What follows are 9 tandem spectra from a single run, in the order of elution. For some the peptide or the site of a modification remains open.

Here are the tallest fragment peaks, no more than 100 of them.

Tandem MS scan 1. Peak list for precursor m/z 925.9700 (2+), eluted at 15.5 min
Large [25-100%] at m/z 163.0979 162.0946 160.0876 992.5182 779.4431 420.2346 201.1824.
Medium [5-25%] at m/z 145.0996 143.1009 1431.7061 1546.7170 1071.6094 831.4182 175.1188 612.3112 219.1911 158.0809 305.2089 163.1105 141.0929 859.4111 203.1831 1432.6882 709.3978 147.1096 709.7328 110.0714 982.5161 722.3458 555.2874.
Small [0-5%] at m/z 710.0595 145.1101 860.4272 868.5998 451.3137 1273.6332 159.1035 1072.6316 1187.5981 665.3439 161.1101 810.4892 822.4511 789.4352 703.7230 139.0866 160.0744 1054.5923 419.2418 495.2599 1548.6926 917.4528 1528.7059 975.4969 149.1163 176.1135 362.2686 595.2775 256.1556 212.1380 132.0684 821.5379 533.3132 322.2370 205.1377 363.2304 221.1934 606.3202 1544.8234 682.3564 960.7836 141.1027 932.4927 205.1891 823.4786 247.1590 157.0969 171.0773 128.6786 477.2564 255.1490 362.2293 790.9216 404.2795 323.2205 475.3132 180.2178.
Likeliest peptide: (itraq8)-DGTSGHP(ox)GPIGP(ox)P(ox)GPR [uncertain]; or (itraq8)-DGTSGHP(ox)GPIGPP(ox)GP(ox)R [outside chance]
Too few site-determining ions to place the modification firmly.
What each peak is (best match):
110.0714 → immonium H
175.1188 → y1
255.1490 → y2-NH3
420.2346 → b1
477.2564 → b2
555.2874 → y5
595.2775 → y6-NH3
612.3112 → y6
665.3439 → b4
822.4511 → y8
859.4111 → b6
917.4528 → precursor-NH3^2
975.4969 → y10-NH3
992.5182 → y10
1273.6332 → y13
1431.7061 → y15

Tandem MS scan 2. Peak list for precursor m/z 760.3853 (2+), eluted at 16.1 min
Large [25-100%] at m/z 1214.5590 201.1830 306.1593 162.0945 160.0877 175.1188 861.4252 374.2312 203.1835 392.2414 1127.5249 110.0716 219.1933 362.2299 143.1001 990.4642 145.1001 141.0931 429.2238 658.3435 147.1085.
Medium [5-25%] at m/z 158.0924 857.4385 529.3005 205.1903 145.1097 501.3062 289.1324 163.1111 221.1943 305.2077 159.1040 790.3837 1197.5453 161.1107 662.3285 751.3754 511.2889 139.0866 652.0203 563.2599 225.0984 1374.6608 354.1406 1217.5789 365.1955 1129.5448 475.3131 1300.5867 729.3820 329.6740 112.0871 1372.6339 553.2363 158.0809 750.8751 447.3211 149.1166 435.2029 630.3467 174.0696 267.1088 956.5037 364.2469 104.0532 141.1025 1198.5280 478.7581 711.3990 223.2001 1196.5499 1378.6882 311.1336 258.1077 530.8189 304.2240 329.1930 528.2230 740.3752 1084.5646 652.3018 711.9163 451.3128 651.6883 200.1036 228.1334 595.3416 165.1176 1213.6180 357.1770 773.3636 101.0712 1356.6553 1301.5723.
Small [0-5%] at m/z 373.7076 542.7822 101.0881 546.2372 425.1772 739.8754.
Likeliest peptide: (itraq8)-SHEAQVQEMR at M+1 [secure]
Formula: C55[13C]7H103N20[15N]O21S; Protein's organism: Homo sapiens
What each peak is:
101.0712 → immonium Q
104.0532 → immonium M
110.0716 → immonium H
112.0871 → immonium R-NH3
158.0924 → y1-NH3
175.1188 → y1
289.1324 → y2-NH3
306.1593 → y2
357.1770 → int(VQE)
364.2469 → a1
392.2414 → b1
429.2238 → b5^2
435.2029 → y3
478.7581 → b6^2
501.3062 → a2
511.2889 → b2-H2O
529.3005 → b2
542.7822 → b7^2
546.2372 → y4-NH3
563.2599 → y4
630.3467 → a3
658.3435 → b3
662.3285 → y5
729.3820 → b4
750.8751 → precursor-H2O^2
751.3754 → precursor-NH3^2
773.3636 → y6-NH3
790.3837 → y6
857.4385 → b5
861.4252 → y7
956.5037 → b6
990.4642 → y8
1084.5646 → b7
1127.5249 → y9
1213.6180 → b8

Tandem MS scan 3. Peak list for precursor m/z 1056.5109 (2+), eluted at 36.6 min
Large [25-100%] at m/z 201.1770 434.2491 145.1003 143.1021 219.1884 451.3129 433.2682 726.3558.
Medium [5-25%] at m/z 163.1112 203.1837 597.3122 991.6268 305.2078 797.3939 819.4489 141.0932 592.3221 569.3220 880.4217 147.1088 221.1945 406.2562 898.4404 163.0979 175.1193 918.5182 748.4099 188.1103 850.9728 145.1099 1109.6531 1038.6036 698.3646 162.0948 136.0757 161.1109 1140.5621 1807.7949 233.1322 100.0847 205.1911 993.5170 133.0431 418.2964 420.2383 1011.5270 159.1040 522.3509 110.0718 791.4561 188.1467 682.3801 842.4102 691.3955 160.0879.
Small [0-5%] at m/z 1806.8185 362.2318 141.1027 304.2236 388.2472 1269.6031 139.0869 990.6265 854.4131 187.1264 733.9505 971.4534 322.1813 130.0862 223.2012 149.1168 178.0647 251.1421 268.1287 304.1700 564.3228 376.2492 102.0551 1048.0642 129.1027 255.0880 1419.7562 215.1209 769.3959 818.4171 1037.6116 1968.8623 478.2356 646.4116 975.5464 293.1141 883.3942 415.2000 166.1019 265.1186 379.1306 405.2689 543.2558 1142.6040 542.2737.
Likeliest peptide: (itraq8)-EYEATLEEC(cam)C(cam)AK(itraq8) at M+1 [secure]
Formula: C75[13C]14H143N21[15N]2O31S2; Protein's organism: Bos taurus
What each peak is:
102.0551 → immonium E
133.0431 → immonium C(cam)
136.0757 → immonium Y
305.2078 → whole tag
406.2562 → a1
434.2491 → b1
451.3129 → y1
522.3509 → y2
569.3220 → a2
597.3122 → b2
682.3801 → y3
698.3646 → a3
726.3558 → b3
769.3959 → a4
797.3939 → b4
842.4102 → y4
880.4217 → b5-H2O
898.4404 → b5
971.4534 → y5
993.5170 → b6-H2O
1011.5270 → b6
1140.5621 → b7
1269.6031 → b8

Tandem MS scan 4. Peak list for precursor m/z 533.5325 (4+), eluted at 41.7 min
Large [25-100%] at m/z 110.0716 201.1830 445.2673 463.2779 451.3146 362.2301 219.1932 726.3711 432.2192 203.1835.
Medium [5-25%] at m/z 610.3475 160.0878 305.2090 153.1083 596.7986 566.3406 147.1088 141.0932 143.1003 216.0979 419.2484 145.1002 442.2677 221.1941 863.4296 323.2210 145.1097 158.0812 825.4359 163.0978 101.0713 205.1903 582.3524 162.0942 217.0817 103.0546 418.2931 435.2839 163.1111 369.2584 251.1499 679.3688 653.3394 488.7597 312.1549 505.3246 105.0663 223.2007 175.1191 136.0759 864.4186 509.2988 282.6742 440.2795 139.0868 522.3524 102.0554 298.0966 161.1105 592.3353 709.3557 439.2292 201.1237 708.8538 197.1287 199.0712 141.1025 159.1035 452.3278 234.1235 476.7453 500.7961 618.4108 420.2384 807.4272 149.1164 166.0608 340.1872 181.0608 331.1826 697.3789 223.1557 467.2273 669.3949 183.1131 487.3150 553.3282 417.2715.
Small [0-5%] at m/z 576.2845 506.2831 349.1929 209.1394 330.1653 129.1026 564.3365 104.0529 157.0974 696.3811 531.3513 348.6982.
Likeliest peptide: (itraq8)-GTFSQLSELHC(cam)DK(itraq8) at M+1 [secure]
Formula: C78[13C]14H148N24[15N]2O29S; Protein's organism: Homo sapiens
What each peak is:
101.0713 → immonium Q
102.0554 → immonium E
110.0716 → immonium H
183.1131 → int(LS-H2O)
199.0712 → int(SE-H2O)
201.1237 → int(LS)
216.0979 → int(SQ)
217.0817 → int(SE)
223.1557 → int(LH-CO)
251.1499 → int(LH)
298.0966 → int(HC(cam))
305.2090 → whole tag
312.1549 → int(LSE-H2O)
330.1653 → int(LSE)
362.2301 → b1
432.2192 → y4^2
435.2839 → a2
445.2673 → b2-H2O
451.3146 → y1
463.2779 → b2
488.7597 → y5^2
566.3406 → y2
582.3524 → a3
592.3353 → b3-H2O
596.7986 → y7^2
610.3475 → b3
653.3394 → y8^2
679.3688 → b4-H2O
697.3789 → b4
708.8538 → y9-NH3^2
709.3557 → y9-NH3^2 iso1
726.3711 → y3
807.4272 → b5-H2O
825.4359 → b5
863.4296 → y4

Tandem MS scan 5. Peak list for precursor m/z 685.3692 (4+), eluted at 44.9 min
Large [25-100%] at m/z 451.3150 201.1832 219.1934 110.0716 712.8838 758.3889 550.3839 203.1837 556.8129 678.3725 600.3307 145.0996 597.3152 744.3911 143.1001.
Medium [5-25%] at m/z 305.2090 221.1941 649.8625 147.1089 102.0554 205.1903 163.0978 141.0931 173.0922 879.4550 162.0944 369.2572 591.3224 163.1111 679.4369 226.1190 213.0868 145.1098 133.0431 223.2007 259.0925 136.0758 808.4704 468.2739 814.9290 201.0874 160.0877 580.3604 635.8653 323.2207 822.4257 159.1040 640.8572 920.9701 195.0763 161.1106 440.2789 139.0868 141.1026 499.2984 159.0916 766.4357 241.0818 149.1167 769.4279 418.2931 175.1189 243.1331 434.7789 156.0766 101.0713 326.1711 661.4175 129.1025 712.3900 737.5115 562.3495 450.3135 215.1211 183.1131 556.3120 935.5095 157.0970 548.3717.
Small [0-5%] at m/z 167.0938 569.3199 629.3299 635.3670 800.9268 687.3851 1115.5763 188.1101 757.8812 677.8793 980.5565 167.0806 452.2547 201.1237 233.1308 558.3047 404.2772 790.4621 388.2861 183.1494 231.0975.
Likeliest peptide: (itraq8)-K(itraq8)MEDSVGC(cam)LETAEEVK(itraq8) at M+1 [secure]
Formula: C95[13C]21H197N28[15N]3O39S2; Protein's organism: Homo sapiens
What each peak is:
102.0554 → immonium E
133.0431 → immonium C(cam)
305.2090 → whole tag
369.2572 → b1^2
434.7789 → b2^2
451.3150 → y1
499.2984 → b3^2
550.3839 → y2
556.8129 → b4^2
591.3224 → b5-H2O^2
600.3307 → b5^2
640.8572 → b6-H2O^2
649.8625 → b6^2
661.4175 → y3-H2O
678.3725 → b7^2
737.5115 → b1
758.3889 → b8^2
790.4621 → y4-H2O
808.4704 → y4
814.9290 → b9^2
879.4550 → b10^2
920.9701 → b11-H2O^2
980.5565 → y6

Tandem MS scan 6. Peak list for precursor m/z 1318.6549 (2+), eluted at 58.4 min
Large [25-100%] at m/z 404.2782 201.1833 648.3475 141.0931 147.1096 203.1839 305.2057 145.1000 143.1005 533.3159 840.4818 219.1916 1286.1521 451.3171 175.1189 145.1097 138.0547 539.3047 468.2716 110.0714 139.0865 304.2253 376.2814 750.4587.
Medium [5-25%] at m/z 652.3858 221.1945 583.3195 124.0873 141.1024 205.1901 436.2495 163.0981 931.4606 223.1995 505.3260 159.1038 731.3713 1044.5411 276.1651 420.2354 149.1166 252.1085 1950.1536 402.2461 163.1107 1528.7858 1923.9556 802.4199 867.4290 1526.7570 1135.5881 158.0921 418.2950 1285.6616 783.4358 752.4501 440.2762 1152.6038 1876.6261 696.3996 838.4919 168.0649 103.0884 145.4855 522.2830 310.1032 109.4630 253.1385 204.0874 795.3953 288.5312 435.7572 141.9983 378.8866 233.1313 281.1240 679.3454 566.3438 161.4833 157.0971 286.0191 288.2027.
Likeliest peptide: (itraq8)-VEDM(ox)AELTC(cam)LNEASVLHNLR at M+2 [secure]
Formula: C103[13C]7H184N31[15N]O38S2; Protein's organism: Homo sapiens
What each peak is:
110.0714 → immonium H
158.0921 → y1-NH3
175.1189 → y1
288.2027 → y2
376.2814 → a1
402.2461 → y3
404.2782 → b1
505.3260 → a2
522.2830 → y4-NH3
533.3159 → b2
539.3047 → y4
648.3475 → b3
652.3858 → y5
795.3953 → b4
802.4199 → b5-CH4SO
838.4919 → y7
931.4606 → b6-CH4SO
1044.5411 → b7-CH4SO
1135.5881 → y10-NH3
1152.6038 → y10
1285.6616 → precursor-CH4SO^2
1286.1521 → precursor-CH4SO^2 iso1
1526.7570 → y13

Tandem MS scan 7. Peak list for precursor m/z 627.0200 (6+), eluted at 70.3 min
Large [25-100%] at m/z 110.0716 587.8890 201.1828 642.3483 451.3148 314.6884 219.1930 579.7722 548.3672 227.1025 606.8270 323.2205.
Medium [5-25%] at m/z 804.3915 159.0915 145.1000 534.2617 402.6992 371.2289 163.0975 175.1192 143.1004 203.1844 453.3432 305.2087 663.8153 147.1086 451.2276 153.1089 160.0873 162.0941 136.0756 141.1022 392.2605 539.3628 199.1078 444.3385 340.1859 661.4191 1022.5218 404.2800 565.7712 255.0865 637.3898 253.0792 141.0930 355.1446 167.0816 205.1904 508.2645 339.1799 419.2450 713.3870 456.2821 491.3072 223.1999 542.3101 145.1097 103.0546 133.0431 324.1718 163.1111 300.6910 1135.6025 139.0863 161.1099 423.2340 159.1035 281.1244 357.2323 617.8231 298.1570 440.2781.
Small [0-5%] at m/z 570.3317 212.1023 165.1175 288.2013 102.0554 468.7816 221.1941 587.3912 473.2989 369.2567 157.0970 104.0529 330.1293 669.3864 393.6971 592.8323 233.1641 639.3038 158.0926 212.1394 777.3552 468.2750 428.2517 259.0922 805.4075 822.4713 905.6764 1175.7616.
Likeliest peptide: (itraq8)-THTC(cam)PPC(cam)PAPELLGGPSVFLFPPK(itraq8)PK(itraq8) [probable]
Formula: C153[13C]21H274N41[15N]3O43S2
What each peak is:
102.0554 → immonium E
110.0716 → immonium H
133.0431 → immonium C(cam)
212.1023 → int(GGP)
305.2087 → whole tag
340.1859 → int(PEL)
392.2605 → y5^3
393.6971 → b4-H2O^2
402.6992 → b4^2
451.2276 → b5^2
451.3148 → y1
539.3628 → y4^2
548.3672 → y2
579.7722 → b7^2
587.8890 → y5^2
661.4191 → y6^2
663.8153 → b9^2
804.3915 → b4

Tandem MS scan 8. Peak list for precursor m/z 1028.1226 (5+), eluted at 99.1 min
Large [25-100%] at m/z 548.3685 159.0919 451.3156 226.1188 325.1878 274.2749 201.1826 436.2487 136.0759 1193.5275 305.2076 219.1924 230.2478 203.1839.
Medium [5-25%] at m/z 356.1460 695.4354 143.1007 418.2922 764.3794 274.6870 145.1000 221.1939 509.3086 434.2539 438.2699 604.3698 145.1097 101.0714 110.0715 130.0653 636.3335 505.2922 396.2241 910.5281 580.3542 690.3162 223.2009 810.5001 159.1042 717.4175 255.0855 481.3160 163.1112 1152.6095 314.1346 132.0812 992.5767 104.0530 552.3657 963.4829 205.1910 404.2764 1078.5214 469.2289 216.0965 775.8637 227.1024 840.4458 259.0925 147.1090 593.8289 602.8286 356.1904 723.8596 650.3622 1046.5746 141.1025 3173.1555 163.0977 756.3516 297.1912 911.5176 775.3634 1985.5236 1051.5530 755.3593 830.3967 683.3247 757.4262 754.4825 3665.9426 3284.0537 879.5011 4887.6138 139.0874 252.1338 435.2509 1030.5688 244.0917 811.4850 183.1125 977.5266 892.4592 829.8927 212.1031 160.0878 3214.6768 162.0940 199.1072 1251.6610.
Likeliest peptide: (itraq8)-EAMQQADDWLGVPQVIAPEEIVDPNVDEHSVMTYLSQFPK(itraq8) at M+2 [favoured]; or (itraq8)-EAMQQADDWLGVPQVIAPEEIVDPN(deam)VDEHSVMTYLSQFPK(itraq8) at M+1 [outside chance]
A deamidated peptide is hard to tell from a heavier isotope of the unmodified one.
Protein's organism: Homo sapiens
What each peak is (best match):
101.0714 → immonium Q
104.0530 → immonium M
110.0715 → immonium H
136.0759 → immonium Y
159.0919 → immonium W
274.6870 → y2^2
325.1878 → int(VPQ)
356.1460 → int(PEE)
434.2539 → b1
438.2699 → int(PQVI)
451.3156 → y1
469.2289 → int(PEEI)
505.2922 → b2
509.3086 → int(PQVIA)
548.3685 → y2
636.3335 → b3
683.3247 → int(PEEIVD)
695.4354 → y3
764.3794 → b4
892.4592 → b5
910.5281 → y5
963.4829 → b6
1078.5214 → b7
1193.5275 → b8

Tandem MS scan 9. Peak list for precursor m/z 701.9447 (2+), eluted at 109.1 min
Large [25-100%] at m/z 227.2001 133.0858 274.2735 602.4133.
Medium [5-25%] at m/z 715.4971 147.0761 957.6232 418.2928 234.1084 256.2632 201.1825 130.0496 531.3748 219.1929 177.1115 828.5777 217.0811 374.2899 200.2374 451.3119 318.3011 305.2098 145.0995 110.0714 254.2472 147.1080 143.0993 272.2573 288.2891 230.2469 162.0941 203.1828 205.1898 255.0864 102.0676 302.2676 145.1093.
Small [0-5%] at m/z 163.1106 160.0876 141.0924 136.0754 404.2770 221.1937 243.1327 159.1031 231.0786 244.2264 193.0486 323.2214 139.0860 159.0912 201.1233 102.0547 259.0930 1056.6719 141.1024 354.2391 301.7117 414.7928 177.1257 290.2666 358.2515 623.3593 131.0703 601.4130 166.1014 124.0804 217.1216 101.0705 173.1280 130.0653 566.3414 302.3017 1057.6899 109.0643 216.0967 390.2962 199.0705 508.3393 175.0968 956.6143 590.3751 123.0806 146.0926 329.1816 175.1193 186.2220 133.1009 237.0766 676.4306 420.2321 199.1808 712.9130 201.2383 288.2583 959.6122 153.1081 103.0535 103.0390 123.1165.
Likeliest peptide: (itraq8)-LIALLEVLSQ [secure]
Formula: C58[13C]7H115N14[15N]O18
What each peak is:
101.0705 → immonium Q
102.0547 → immonium E
130.0496 → y1-NH3
147.0761 → y1
216.0967 → y2-H2O
217.0811 → y2-NH3
234.1084 → y2
305.2098 → whole tag
329.1816 → y3-H2O
390.2962 → a1
418.2928 → b1
531.3748 → b2
602.4133 → b3
715.4971 → b4
828.5777 → b5
957.6232 → b6

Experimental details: Taxon: Homo sapiens. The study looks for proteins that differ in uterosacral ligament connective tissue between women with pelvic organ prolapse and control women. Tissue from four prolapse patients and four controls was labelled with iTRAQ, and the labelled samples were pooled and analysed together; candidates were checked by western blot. Experimental condition: material: uterosacral ligament connective tissue. Digestion enzyme: trypsin. Mass spectrometer used: Q Exactive.